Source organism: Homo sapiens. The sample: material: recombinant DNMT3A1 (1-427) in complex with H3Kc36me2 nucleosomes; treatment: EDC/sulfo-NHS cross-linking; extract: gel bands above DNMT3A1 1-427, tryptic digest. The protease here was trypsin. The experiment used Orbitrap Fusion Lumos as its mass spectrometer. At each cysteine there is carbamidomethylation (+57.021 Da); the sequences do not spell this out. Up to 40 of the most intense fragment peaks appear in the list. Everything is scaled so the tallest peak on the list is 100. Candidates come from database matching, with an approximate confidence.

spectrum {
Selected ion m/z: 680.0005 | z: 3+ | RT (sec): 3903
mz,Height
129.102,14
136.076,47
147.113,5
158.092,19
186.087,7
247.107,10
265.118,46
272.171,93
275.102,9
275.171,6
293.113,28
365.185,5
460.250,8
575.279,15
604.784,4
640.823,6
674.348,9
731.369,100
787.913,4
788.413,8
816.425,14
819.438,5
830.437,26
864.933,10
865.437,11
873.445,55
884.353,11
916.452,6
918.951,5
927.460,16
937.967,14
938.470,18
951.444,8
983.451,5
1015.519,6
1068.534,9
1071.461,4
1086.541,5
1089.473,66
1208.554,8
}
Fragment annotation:
129.102 → y1-H2O
136.076 → imm Y
147.113 → y1
158.092 → internal-NA-CO
186.087 → internal-NA
265.118 → a2
275.102 → b2-H2O
275.171 → y3
293.113 → b2
460.250 → y5
575.279 → y6
604.784 → b10 2+
674.348 → y7
731.369 → y8
787.913 → y15 2+
788.413 → y15 2+ isotope
816.425 → y16 2+
830.437 → y9
864.933 → y17-NH3 2+
865.437 → y17-NH3 2+ isotope
873.445 → y17 2+
927.460 → y10
937.967 → y18 2+
938.470 → y18 2+ isotope
983.451 → b8
1208.554 → b10
ID: YENGKYDIKD(-h2o)VGVDNAGAK - 90%
Modifications: dehydration on D10 | Elemental formula: C89H136N24O31 | Precursor mass error: -0.3 ppm | Backbone bonds with an ion: 13 of 18 | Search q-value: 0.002 | Protein: Maltose/maltodextrin-binding periplasmic protein (malE, P0AEX9) | Residues: 197-215 | Species: Escherichia coli | Order not fixed by the main ion series: K5-I8, N15-A16, G17-A18